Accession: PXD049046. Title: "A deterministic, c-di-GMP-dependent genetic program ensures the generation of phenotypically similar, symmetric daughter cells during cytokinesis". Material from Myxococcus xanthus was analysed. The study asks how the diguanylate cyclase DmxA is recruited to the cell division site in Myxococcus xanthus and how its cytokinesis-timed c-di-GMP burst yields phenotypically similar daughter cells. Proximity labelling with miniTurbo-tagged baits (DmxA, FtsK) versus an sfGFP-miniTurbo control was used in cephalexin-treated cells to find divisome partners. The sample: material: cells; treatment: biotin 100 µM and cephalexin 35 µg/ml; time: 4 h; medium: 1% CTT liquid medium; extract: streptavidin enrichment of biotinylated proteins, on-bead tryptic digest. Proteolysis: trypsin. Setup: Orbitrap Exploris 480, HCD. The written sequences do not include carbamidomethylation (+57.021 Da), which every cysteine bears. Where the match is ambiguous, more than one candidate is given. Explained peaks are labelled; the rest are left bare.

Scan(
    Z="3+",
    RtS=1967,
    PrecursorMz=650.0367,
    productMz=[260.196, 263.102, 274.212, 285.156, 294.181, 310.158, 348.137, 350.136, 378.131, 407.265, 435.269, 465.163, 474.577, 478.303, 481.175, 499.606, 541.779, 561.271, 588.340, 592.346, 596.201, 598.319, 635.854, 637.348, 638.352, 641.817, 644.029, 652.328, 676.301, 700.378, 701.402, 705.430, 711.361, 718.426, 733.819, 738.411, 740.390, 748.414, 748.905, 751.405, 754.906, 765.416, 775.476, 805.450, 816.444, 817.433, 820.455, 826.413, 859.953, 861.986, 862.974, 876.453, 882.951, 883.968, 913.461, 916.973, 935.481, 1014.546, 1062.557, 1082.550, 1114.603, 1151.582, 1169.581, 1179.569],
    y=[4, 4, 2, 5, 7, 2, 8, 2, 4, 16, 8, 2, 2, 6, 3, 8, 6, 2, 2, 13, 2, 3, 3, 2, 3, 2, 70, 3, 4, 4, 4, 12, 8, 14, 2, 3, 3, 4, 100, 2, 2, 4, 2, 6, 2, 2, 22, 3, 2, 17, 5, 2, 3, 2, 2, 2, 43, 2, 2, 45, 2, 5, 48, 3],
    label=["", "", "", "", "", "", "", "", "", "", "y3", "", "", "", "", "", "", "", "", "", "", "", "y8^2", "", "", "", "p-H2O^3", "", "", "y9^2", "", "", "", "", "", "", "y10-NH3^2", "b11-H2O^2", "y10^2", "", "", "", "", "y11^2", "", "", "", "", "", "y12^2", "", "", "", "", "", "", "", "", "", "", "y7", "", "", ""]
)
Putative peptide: QPLIPERPIK[+226.0776]DIFR
Reliability: 70%
Could also be: none of these, 30%